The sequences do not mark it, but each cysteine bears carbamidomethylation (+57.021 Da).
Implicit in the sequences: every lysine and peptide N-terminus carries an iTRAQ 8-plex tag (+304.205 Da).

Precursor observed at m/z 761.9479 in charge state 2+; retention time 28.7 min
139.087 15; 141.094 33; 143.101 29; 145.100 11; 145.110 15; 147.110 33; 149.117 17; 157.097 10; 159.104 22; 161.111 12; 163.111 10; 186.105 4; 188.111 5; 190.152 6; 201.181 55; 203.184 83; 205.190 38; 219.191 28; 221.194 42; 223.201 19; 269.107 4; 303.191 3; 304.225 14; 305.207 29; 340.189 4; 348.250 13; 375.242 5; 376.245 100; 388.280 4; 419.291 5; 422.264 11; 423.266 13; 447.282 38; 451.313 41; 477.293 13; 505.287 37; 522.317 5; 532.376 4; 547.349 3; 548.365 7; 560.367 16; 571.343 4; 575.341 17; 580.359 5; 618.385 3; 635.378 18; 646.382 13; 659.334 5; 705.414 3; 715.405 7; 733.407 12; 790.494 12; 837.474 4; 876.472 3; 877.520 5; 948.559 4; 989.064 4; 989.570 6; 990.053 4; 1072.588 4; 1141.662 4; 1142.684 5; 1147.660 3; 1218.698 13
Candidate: AAQASPLEK
Conf.: very strong
Modified residues: only the fixed ones
Error: -10.7 ppm
Matched intensity: 28%
Bond coverage: 7 of 8
Precursor neutral mass: 1521.881 Da
Assigned peaks: {"y1": 451.313, "y2": 580.359, "y4": 790.494, "y5": 877.520, "y6": 948.559, "y8": 1147.660, "b1": 376.245, "b2": 447.282, "b3": 575.341, "b4": 646.382, "b5": 733.407, "b8": 1072.588, "b5-H2O": 715.405, "a1": 348.250, "a2": 419.291, "a3": 547.349, "a4": 618.385, "a5": 705.414}

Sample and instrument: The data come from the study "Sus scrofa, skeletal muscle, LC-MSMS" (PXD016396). The material is from Sus scrofa domesticus. The sample: run type: fraction series; strain: Duroc x Landrace x Large White crossbred; material: longissimus dorsi skeletal muscle; multiplexed diets: control (1.31% lysine), lysine deficiency (0.83% lysine), lysine rescue, pooled reference; fraction: 10. enzyme=trypsin. Measured on Orbitrap Fusion (HCD).